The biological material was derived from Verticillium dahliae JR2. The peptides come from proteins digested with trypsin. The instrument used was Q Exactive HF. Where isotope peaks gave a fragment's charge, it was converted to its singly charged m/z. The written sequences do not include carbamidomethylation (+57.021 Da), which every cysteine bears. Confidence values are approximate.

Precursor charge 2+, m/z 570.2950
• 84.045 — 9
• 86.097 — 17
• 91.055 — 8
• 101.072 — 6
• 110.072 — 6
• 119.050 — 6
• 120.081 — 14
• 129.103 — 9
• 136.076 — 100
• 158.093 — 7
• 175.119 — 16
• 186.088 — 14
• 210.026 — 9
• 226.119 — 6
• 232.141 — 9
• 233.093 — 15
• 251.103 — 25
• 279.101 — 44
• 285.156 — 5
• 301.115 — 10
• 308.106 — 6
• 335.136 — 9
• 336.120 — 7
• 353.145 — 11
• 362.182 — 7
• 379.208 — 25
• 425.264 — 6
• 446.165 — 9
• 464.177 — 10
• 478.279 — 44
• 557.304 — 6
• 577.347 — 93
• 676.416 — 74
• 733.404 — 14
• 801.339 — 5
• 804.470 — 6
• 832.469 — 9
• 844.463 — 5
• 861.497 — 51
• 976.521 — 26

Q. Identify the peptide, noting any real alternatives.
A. YDGQVVVFGR
ID confidence: 99%
Competing matches: -

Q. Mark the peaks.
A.
136.08 → imm Y
577.35 → y5
676.42 → y6
861.50 → y8
279.10 → b2
478.28 → y4
976.52 → y9
251.10 → a2
379.21 → y3
175.12 → y1
186.09 → GQ internal
120.08 → imm F
301.12 → DGQ internal
464.18 → b4
84.05 → imm Q-17
232.14 → y2
446.17 → b4-18
362.18 → y3-17
158.09 → y1-17
336.12 → b3
101.07 → imm Q
804.47 → y7
844.46 → y8-17
285.16 → GQV internal

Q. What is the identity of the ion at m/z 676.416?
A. The ion observed at m/z 676.416 is y6. It represents the last 6 residues (VVVFGR), charge 1+.

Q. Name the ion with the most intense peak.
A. m/z 136.076: imm Y, the immonium ion of tyrosine.

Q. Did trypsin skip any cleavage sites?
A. No site was missed.